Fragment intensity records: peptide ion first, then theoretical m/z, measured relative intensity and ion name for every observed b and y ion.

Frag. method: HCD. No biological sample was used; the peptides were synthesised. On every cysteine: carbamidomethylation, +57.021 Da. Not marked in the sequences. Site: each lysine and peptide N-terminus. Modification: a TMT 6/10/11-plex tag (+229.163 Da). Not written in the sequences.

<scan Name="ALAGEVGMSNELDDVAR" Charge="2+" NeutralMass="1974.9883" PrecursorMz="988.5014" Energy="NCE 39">
<peaks>
<pt mz="175.119" y="47" ann="y1"/>
<pt mz="246.156" y="15" ann="y2"/>
<pt mz="301.207" y="100" ann="b1"/>
<pt mz="345.224" y="82" ann="y3"/>
<pt mz="414.291" y="55" ann="b2"/>
<pt mz="460.251" y="70" ann="y4"/>
<pt mz="485.328" y="24" ann="b3"/>
<pt mz="542.350" y="20" ann="b4"/>
<pt mz="575.278" y="7" ann="y5"/>
<pt mz="671.393" y="54" ann="b5"/>
<pt mz="688.362" y="15" ann="y6"/>
<pt mz="770.461" y="19" ann="b6"/>
<pt mz="827.482" y="31" ann="b7"/>
<pt mz="958.523" y="8" ann="b8"/>
<pt mz="1018.480" y="7" ann="y9"/>
<pt mz="1206.542" y="12" ann="y11"/>
<pt mz="1305.610" y="17" ann="y12"/>
<pt mz="1491.674" y="9" ann="y14"/>
<pt mz="1562.712" y="14" ann="y15"/>
</peaks>
</scan>

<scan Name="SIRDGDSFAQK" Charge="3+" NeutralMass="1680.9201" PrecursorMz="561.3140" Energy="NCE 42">
<peaks>
<pt mz="252.671" y="2" ann="y2(2+)"/>
<pt mz="293.697" y="7" ann="b3(2+)"/>
<pt mz="317.202" y="12" ann="b1"/>
<pt mz="351.211" y="19" ann="b4(2+)"/>
<pt mz="376.276" y="55" ann="y1"/>
<pt mz="379.722" y="6" ann="b5(2+)"/>
<pt mz="430.286" y="13" ann="b2"/>
<pt mz="437.235" y="100" ann="b6(2+)"/>
<pt mz="480.751" y="9" ann="b7(2+)"/>
<pt mz="504.334" y="36" ann="y2"/>
<pt mz="554.285" y="8" ann="b8(2+)"/>
<pt mz="575.371" y="37" ann="y3"/>
<pt mz="586.387" y="2" ann="b3"/>
<pt mz="589.804" y="8" ann="b9(2+)"/>
<pt mz="626.828" y="1" ann="y9(2+)"/>
<pt mz="653.833" y="7" ann="b10(2+)"/>
<pt mz="683.370" y="2" ann="y10(2+)"/>
<pt mz="701.414" y="2" ann="b4"/>
<pt mz="722.440" y="8" ann="y4"/>
<pt mz="758.436" y="2" ann="b5"/>
<pt mz="809.472" y="19" ann="y5"/>
<pt mz="873.463" y="9" ann="b6"/>
<pt mz="960.495" y="2" ann="b7"/>
<pt mz="981.520" y="3" ann="y7"/>
<pt mz="1096.547" y="3" ann="y8"/>
<pt mz="1107.563" y="2" ann="b8"/>
<pt mz="1178.600" y="3" ann="b9"/>
<pt mz="1306.659" y="2" ann="b10"/>
</peaks>
</scan>

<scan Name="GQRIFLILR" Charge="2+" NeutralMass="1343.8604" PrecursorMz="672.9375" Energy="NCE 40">
<peaks>
<pt mz="175.119" y="100" ann="y1"/>
<pt mz="287.192" y="5" ann="b1"/>
<pt mz="288.203" y="12" ann="y2"/>
<pt mz="401.287" y="4" ann="y3"/>
<pt mz="415.250" y="4" ann="b2"/>
<pt mz="416.256" y="8" ann="b5(2+)"/>
<pt mz="472.798" y="16" ann="b6(2+)"/>
<pt mz="514.371" y="4" ann="y4"/>
<pt mz="529.340" y="22" ann="b7(2+)"/>
<pt mz="529.845" y="11" ann="y8(2+)"/>
<pt mz="571.351" y="9" ann="b3"/>
<pt mz="585.882" y="7" ann="b8(2+)"/>
<pt mz="661.440" y="7" ann="y5"/>
<pt mz="774.524" y="8" ann="y6"/>
<pt mz="831.504" y="3" ann="b5"/>
<pt mz="944.588" y="12" ann="b6"/>
<pt mz="1057.672" y="11" ann="b7"/>
<pt mz="1058.683" y="6" ann="y8"/>
</peaks>
</scan>

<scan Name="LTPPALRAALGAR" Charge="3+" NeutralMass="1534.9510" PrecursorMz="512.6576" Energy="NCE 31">
<peaks>
<pt mz="175.119" y="76" ann="y1"/>
<pt mz="303.178" y="13" ann="y3"/>
<pt mz="343.254" y="28" ann="b1"/>
<pt mz="357.722" y="3" ann="y7(2+)"/>
<pt mz="414.264" y="3" ann="y8(2+)"/>
<pt mz="416.262" y="15" ann="y4"/>
<pt mz="444.302" y="47" ann="b2"/>
<pt mz="487.299" y="23" ann="y5"/>
<pt mz="489.819" y="33" ann="b7(2+)"/>
<pt mz="498.309" y="75" ann="y10(2+)"/>
<pt mz="525.337" y="5" ann="b8(2+)"/>
<pt mz="541.355" y="2" ann="b3"/>
<pt mz="546.835" y="47" ann="y11(2+)"/>
<pt mz="558.336" y="47" ann="y6"/>
<pt mz="560.856" y="10" ann="b9(2+)"/>
<pt mz="597.359" y="59" ann="y12(2+)"/>
<pt mz="617.398" y="23" ann="b10(2+)"/>
<pt mz="645.908" y="55" ann="b11(2+)"/>
<pt mz="681.427" y="100" ann="b12(2+)"/>
<pt mz="709.445" y="43" ann="b5"/>
<pt mz="822.529" y="7" ann="b6"/>
</peaks>
</scan>

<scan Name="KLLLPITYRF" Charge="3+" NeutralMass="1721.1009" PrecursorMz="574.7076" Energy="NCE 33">
<peaks>
<pt mz="166.086" y="3" ann="y1"/>
<pt mz="294.218" y="13" ann="b1(2+)"/>
<pt mz="350.760" y="31" ann="b2(2+)"/>
<pt mz="398.721" y="9" ann="y6(2+)"/>
<pt mz="407.302" y="98" ann="b3(2+)"/>
<pt mz="463.844" y="100" ann="b4(2+)"/>
<pt mz="485.251" y="2" ann="y3"/>
<pt mz="512.370" y="5" ann="b5(2+)"/>
<pt mz="568.912" y="20" ann="b6(2+)"/>
<pt mz="586.298" y="10" ann="y4"/>
<pt mz="587.428" y="3" ann="b1"/>
<pt mz="619.436" y="16" ann="b7(2+)"/>
<pt mz="699.382" y="3" ann="y5"/>
<pt mz="700.968" y="2" ann="b8(2+)"/>
<pt mz="796.435" y="58" ann="y6"/>
<pt mz="813.596" y="5" ann="b3"/>
<pt mz="909.519" y="13" ann="y7"/>
<pt mz="926.680" y="6" ann="b4"/>
<pt mz="1022.603" y="5" ann="y8"/>
<pt mz="1135.687" y="4" ann="y9"/>
</peaks>
</scan>

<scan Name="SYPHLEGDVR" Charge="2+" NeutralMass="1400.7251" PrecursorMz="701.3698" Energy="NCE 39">
<peaks>
<pt mz="175.119" y="20" ann="y1"/>
<pt mz="274.187" y="100" ann="y2"/>
<pt mz="317.202" y="22" ann="b1"/>
<pt mz="414.234" y="3" ann="b5(2+)"/>
<pt mz="446.236" y="6" ann="y4"/>
<pt mz="480.266" y="26" ann="b2"/>
<pt mz="507.266" y="2" ann="b7(2+)"/>
<pt mz="564.780" y="10" ann="b8(2+)"/>
<pt mz="577.318" y="3" ann="b3"/>
<pt mz="688.362" y="4" ann="y6"/>
<pt mz="714.377" y="11" ann="b4"/>
<pt mz="825.421" y="2" ann="y7"/>
<pt mz="827.461" y="4" ann="b5"/>
<pt mz="922.474" y="14" ann="y8"/>
<pt mz="956.504" y="4" ann="b6"/>
<pt mz="1085.537" y="3" ann="y9"/>
<pt mz="1128.552" y="16" ann="b8"/>
<pt mz="1227.621" y="2" ann="b9"/>
</peaks>
</scan>

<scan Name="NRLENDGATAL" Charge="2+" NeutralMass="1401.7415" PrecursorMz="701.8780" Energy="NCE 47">
<peaks>
<pt mz="132.102" y="31" ann="y1"/>
<pt mz="203.139" y="19" ann="y2"/>
<pt mz="344.213" y="15" ann="b1"/>
<pt mz="428.746" y="15" ann="b5(2+)"/>
<pt mz="486.259" y="100" ann="b6(2+)"/>
<pt mz="500.314" y="8" ann="b2"/>
<pt mz="514.770" y="46" ann="b7(2+)"/>
<pt mz="550.288" y="10" ann="b8(2+)"/>
<pt mz="600.812" y="2" ann="b9(2+)"/>
<pt mz="613.398" y="1" ann="b3"/>
<pt mz="742.441" y="6" ann="b4"/>
<pt mz="856.484" y="4" ann="b5"/>
<pt mz="971.511" y="14" ann="b6"/>
<pt mz="1028.532" y="8" ann="b7"/>
<pt mz="1099.569" y="2" ann="b8"/>
</peaks>
</scan>

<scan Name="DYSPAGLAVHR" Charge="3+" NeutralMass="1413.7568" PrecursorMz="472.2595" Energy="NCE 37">
<peaks>
<pt mz="156.593" y="2" ann="y2(2+)"/>
<pt mz="175.119" y="23" ann="y1"/>
<pt mz="206.127" y="2" ann="y3(2+)"/>
<pt mz="241.645" y="3" ann="y4(2+)"/>
<pt mz="312.178" y="12" ann="y2"/>
<pt mz="345.197" y="18" ann="b1"/>
<pt mz="411.246" y="18" ann="y3"/>
<pt mz="482.283" y="43" ann="y4"/>
<pt mz="508.260" y="34" ann="b2"/>
<pt mz="595.292" y="100" ann="b3"/>
<pt mz="652.389" y="46" ann="y6"/>
<pt mz="692.345" y="2" ann="b4"/>
<pt mz="723.426" y="26" ann="y7"/>
<pt mz="763.382" y="13" ann="b5"/>
<pt mz="820.404" y="35" ann="b6"/>
<pt mz="933.488" y="2" ann="b7"/>
<pt mz="1004.525" y="1" ann="b8"/>
</peaks>
</scan>

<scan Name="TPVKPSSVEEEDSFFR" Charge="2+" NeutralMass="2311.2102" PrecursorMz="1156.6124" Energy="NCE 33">
<peaks>
<pt mz="175.119" y="13" ann="y1"/>
<pt mz="322.187" y="3" ann="y2"/>
<pt mz="331.218" y="56" ann="b1"/>
<pt mz="469.256" y="3" ann="y3"/>
<pt mz="527.339" y="13" ann="b3"/>
<pt mz="556.288" y="76" ann="y4"/>
<pt mz="671.315" y="12" ann="y5"/>
<pt mz="692.416" y="3" ann="b9(2+)"/>
<pt mz="800.357" y="11" ann="y6"/>
<pt mz="821.459" y="3" ann="b11(2+)"/>
<pt mz="878.972" y="8" ann="b12(2+)"/>
<pt mz="884.597" y="43" ann="b4"/>
<pt mz="893.446" y="13" ann="y13(2+)"/>
<pt mz="922.488" y="7" ann="b13(2+)"/>
<pt mz="929.400" y="12" ann="y7"/>
<pt mz="991.507" y="100" ann="y15(2+)"/>
<pt mz="996.022" y="4" ann="b14(2+)"/>
<pt mz="1058.443" y="3" ann="y8"/>
<pt mz="1069.557" y="5" ann="b15(2+)"/>
<pt mz="1244.543" y="3" ann="y10"/>
<pt mz="1254.782" y="2" ann="b8"/>
<pt mz="1331.575" y="3" ann="y11"/>
<pt mz="1383.825" y="5" ann="b9"/>
<pt mz="1428.628" y="52" ann="y12"/>
<pt mz="1512.867" y="3" ann="b10"/>
<pt mz="1756.937" y="8" ann="b12"/>
<pt mz="1982.007" y="7" ann="y15"/>
</peaks>
</scan>

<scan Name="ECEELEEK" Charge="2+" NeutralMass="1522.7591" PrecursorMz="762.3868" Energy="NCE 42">
<peaks>
<pt mz="359.213" y="82" ann="b1"/>
<pt mz="376.276" y="87" ann="y1"/>
<pt mz="505.318" y="61" ann="y2"/>
<pt mz="519.243" y="38" ann="b2"/>
<pt mz="634.361" y="39" ann="y3"/>
<pt mz="648.286" y="52" ann="b3"/>
<pt mz="747.445" y="28" ann="y4"/>
<pt mz="777.329" y="100" ann="b4"/>
<pt mz="876.488" y="15" ann="y5"/>
<pt mz="890.413" y="37" ann="b5"/>
<pt mz="1005.530" y="6" ann="y6"/>
<pt mz="1019.455" y="38" ann="b6"/>
<pt mz="1148.498" y="18" ann="b7"/>
<pt mz="1165.561" y="13" ann="y7"/>
</peaks>
</scan>

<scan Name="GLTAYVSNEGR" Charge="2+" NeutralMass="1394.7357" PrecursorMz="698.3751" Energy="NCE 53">
<peaks>
<pt mz="175.119" y="57" ann="y1"/>
<pt mz="232.140" y="74" ann="y2"/>
<pt mz="287.192" y="100" ann="b1"/>
<pt mz="361.183" y="10" ann="y3"/>
<pt mz="400.276" y="59" ann="b2"/>
<pt mz="475.226" y="4" ann="y4"/>
<pt mz="501.323" y="94" ann="b3"/>
<pt mz="562.258" y="5" ann="y5"/>
<pt mz="572.361" y="82" ann="b4"/>
<pt mz="661.326" y="2" ann="y6"/>
<pt mz="735.424" y="20" ann="b5"/>
<pt mz="834.492" y="1" ann="b6"/>
<pt mz="895.427" y="2" ann="y8"/>
<pt mz="996.474" y="1" ann="y9"/>
</peaks>
</scan>

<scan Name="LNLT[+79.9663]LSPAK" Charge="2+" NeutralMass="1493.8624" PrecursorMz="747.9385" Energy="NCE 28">
<peaks>
<pt mz="343.254" y="36" ann="b1"/>
<pt mz="376.276" y="31" ann="y1"/>
<pt mz="447.313" y="5" ann="y2"/>
<pt mz="457.297" y="27" ann="b2"/>
<pt mz="544.366" y="100" ann="y3"/>
<pt mz="570.381" y="35" ann="b3"/>
<pt mz="631.398" y="69" ann="y4"/>
<pt mz="744.482" y="95" ann="y5"/>
<pt mz="751.395" y="3" ann="b4"/>
<pt mz="864.479" y="5" ann="b5"/>
<pt mz="925.496" y="4" ann="y6"/>
<pt mz="951.511" y="11" ann="b6"/>
<pt mz="1119.601" y="4" ann="b8"/>
<pt mz="1152.623" y="5" ann="y8"/>
</peaks>
</scan>